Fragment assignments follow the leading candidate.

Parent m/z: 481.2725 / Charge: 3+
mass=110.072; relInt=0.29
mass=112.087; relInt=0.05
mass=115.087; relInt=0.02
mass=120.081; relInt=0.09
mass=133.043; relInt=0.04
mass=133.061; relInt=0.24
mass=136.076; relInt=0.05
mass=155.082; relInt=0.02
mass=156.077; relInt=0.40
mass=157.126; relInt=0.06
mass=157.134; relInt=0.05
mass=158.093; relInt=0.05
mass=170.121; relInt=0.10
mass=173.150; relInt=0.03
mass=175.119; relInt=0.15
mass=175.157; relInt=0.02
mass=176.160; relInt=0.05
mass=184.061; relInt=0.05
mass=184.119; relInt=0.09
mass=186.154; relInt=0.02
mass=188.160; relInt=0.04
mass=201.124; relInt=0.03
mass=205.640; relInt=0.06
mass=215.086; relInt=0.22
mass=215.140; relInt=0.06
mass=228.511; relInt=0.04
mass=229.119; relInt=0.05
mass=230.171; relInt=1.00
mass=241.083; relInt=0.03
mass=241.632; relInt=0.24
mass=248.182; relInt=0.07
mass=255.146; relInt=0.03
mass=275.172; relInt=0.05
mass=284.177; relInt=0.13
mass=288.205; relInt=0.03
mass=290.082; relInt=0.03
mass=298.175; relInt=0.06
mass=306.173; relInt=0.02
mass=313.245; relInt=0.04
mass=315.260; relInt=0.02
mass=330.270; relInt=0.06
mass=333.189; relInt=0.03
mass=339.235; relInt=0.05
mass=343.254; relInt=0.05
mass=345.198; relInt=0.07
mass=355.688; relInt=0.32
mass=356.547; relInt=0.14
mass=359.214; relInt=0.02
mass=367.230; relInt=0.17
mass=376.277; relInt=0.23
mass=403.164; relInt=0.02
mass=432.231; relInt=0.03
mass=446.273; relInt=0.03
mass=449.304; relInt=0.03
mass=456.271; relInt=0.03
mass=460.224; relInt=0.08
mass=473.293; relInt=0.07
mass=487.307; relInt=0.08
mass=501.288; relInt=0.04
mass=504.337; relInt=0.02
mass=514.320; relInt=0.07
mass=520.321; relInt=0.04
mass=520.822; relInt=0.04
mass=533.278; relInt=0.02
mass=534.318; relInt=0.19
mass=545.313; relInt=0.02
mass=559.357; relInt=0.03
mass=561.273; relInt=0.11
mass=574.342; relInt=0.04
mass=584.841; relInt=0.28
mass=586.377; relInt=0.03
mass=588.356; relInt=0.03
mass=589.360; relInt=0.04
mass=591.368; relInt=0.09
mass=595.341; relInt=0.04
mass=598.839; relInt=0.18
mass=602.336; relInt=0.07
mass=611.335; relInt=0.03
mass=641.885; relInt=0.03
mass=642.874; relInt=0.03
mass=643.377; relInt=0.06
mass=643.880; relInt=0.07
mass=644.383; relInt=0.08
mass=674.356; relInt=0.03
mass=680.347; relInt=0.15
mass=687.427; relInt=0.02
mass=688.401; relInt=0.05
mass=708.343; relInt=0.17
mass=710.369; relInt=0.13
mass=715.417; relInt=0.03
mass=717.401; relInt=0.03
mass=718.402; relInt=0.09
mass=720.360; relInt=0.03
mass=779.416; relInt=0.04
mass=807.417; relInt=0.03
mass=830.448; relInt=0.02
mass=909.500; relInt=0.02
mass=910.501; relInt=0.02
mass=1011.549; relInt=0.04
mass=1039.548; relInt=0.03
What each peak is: 110.07 -> imm(H) | 133.06 -> y1 | 184.12 -> b1 2+ | 229.12 -> y2-NH3 | 230.17 -> whole tag | 241.63 -> b2 2+ | 298.18 -> b3 2+ | 339.24 -> a1 | 355.69 -> b4 2+ | 367.23 -> b1 | 534.32 -> b5 2+ | 586.38 -> internal LDK(+229.16) | 595.34 -> b3 | 598.84 -> b6 2+ | 602.34 -> internal DK(+229.16)E | 710.37 -> b4 | 715.42 -> y4-NH3 | 830.45 -> y5-NH3
Best match: (+229.16)-HDLDK(+229.16)EIN
Conf.: 99%
Close rivals: n/a
Precursor error: -1.5 ppm
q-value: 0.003
Organism: Saccharomyces cerevisiae
Precursor neutral mass: 1440.796 Da
Cleavage: one end was not made by the enzyme
Stretches of unproven order: none

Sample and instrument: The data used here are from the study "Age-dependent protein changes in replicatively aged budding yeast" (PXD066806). Sample origin: Saccharomyces cerevisiae. Sample details: strain: BY4743 (diploid); material: isolated nuclei. Digested with trypsin. The mass spectrometer used for acquisition was Q Exactive.